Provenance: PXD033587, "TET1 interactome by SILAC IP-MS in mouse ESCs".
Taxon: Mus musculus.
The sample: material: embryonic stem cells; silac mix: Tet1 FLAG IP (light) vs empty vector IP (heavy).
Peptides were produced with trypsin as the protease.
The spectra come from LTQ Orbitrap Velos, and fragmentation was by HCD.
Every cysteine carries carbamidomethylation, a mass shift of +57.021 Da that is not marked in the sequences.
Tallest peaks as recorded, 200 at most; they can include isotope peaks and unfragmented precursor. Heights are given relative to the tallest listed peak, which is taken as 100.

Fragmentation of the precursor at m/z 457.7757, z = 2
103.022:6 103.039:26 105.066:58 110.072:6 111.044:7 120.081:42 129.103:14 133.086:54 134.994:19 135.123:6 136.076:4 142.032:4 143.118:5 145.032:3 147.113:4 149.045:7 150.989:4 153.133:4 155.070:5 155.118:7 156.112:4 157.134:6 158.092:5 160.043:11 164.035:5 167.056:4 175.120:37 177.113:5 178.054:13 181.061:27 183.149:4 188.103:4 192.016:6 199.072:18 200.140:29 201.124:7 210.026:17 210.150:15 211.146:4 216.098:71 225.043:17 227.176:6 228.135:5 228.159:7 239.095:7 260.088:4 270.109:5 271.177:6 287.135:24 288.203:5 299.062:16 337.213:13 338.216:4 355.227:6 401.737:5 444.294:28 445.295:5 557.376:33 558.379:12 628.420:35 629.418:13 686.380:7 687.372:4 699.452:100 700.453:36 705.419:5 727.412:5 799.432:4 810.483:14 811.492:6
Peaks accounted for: 158.09 y1-NH3, 175.12 y1, 188.10 a2, 199.07 b2-NH3, 216.10 b2, 270.11 b3-NH3, 271.18 y2-NH3, 287.14 b3, 288.20 y2, 444.29 y4, 445.30 y4 13C, 557.38 y5, 558.38 y5 13C, 628.42 y6, 629.42 y6 13C, 699.45 y7, 700.45 y7 13C, 810.48 y8-NH3, 811.49 y8-NH3 13C
Suggested sequence: SQAALGVLR
Posterior probability: 99%
Modified residues: none | Formula: C39H71N13O12 | Theoretical neutral mass: 913.5345 Da | Intensity explained: 45% | Bond coverage: 6 of 8 | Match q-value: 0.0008 | Precursor neutral mass: 913.537 Da | Residues the ladder does not order: S1-Q2, G6-V7